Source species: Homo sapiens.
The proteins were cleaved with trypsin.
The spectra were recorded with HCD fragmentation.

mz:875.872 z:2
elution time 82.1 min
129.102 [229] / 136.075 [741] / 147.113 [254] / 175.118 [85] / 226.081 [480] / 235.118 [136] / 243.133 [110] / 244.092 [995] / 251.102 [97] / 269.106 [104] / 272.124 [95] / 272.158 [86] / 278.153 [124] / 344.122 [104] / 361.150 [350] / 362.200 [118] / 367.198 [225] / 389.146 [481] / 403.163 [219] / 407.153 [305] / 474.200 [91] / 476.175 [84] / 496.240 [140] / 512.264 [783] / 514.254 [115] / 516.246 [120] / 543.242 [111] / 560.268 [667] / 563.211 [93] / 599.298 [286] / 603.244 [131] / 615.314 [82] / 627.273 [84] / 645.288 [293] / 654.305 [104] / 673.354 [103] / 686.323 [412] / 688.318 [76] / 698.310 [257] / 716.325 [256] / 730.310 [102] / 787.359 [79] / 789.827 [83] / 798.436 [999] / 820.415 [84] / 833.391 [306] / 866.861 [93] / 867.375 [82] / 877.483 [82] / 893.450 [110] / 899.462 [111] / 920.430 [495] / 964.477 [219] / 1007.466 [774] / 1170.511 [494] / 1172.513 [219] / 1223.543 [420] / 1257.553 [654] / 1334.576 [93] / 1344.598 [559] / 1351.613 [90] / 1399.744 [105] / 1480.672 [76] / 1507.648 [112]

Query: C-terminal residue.
Lysine, symbol K.

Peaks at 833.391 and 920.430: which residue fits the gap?
Measured gap 87.039 versus residue mass 87.032: a match to serine (S).

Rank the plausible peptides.
ENYSSYSSFSSPHMK, secure, 99%

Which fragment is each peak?
129.10 is y1-H2O, 136.08 is Imm-Y, 147.11 is y1, 226.08 is b2-H2O, 235.12 is PH internal, 244.09 is b2, 251.10 is YS internal, 269.11 is HM internal, 272.12 is SSP internal, 278.15 is y2, 389.15 is b3-H2O, 407.15 is b3, 476.18 is b4-H2O, 512.26 is y4, 563.21 is b5-H2O, 599.30 is y5, 686.32 is y6, 833.39 is y7, 866.86 is precursor-H2O^2, 920.43 is y8, 1007.47 is y9, 1170.51 is y10, 1257.55 is y11, 1344.60 is y12, 1507.65 is y13

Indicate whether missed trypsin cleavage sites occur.
No, none.

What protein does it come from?
DBIRD complex subunit ZNF326 (ZNF326, Q5BKZ1), residues 152 to 166.